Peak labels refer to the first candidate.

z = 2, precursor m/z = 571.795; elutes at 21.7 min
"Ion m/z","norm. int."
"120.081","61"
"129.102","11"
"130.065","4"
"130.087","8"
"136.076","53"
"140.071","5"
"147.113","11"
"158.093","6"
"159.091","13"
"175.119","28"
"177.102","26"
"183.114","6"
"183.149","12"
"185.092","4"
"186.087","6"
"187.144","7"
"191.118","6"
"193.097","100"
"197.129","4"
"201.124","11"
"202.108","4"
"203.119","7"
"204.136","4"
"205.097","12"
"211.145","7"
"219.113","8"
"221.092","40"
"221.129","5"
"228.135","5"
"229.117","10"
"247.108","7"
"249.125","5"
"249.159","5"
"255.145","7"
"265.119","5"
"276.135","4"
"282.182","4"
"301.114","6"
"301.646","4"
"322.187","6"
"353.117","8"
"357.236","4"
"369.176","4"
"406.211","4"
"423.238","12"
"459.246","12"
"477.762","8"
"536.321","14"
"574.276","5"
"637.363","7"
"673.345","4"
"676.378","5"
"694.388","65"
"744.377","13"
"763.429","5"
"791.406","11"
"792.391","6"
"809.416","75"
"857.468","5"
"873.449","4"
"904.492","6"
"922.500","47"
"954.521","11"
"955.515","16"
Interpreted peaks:
175.119	y1 +R
322.187	y2 +F
423.238	y3 +T
536.321	y4 +L
637.363	y5 +T
694.388	y6 +G
809.416	y7 +D
922.500	y8 +L
221.092	b2 +GY
158.093	y1-NH3
406.211	y3-NH3
676.378	y6-H2O
791.406	y7-H2O
792.391	y7-NH3
904.492	y8-H2O
193.097	a2
201.124	internal LD-CO
221.129	internal TF-CO
229.117	internal LD
249.125	internal TF
120.081	immonium F
136.076	immonium Y
Peptide call: GYLDGTLTFR (prob. 99%)
PTMs: none
Elemental formula: C52H79N13O16
Monoisotopic mass: 1141.5768 Da
Matched intensity: 65%
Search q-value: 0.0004

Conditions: The digest was prepared with trypsin. Instrument: Q Exactive HF, HCD.